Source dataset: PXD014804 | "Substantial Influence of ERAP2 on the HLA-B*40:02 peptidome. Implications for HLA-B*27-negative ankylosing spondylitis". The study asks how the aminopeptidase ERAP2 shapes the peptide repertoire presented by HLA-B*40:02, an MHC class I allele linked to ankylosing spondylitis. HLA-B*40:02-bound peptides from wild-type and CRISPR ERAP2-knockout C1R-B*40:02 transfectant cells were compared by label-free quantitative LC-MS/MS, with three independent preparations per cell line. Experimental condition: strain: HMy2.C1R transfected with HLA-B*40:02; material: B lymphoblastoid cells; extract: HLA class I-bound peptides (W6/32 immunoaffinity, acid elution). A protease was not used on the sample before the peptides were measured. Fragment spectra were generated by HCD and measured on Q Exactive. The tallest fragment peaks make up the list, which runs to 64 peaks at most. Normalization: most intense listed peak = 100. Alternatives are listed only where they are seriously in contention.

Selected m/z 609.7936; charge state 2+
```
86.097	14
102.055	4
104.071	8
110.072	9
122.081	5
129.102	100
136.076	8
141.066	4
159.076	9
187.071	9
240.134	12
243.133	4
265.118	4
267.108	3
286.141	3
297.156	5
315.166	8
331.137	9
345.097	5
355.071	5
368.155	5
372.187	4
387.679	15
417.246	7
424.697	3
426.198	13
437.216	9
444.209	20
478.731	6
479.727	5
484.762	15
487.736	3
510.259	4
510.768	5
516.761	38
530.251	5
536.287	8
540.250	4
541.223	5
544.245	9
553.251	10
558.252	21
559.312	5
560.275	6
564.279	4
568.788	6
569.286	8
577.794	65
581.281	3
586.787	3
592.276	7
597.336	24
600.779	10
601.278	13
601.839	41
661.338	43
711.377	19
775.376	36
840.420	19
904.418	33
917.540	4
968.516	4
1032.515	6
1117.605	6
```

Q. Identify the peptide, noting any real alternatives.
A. GEKENPM[+15.9949]REL - confident

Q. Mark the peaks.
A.
577.794  parent-CH4SO^2
661.338  y5
516.761  y8^2
775.376  y6
904.418  y7
597.336  y5-CH4SO
558.252  b5
444.209  b4
840.420  y7-CH4SO
711.377  y6-CH4SO
484.762  y8-CH4SO^2
86.097  immonium L/I
601.278  parent-NH3^2
426.198  b4-H2O
159.076  a2
187.071  b2
544.245  b9^2
315.166  b3
417.246  y3
1032.515  y8
479.727  b8^2
541.223  b5-NH3
297.156  b3-H2O
102.055  immonium E
564.279  y4
968.516  y8-CH4SO
243.133  y2-H2O
372.187  int KEN
581.281  y9^2

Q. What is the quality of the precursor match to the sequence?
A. Theory gives m/z 609.7928; the error is then +1.3 ppm.

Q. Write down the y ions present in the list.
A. y3, y4, y5, y6, y7, y8 and y9.

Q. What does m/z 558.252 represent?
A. Peak at m/z 558.252, assigned b5: the first 5 residues (GEKEN), charge 1+.

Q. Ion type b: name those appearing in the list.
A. b2, b3, b4, b5, b8 and b9.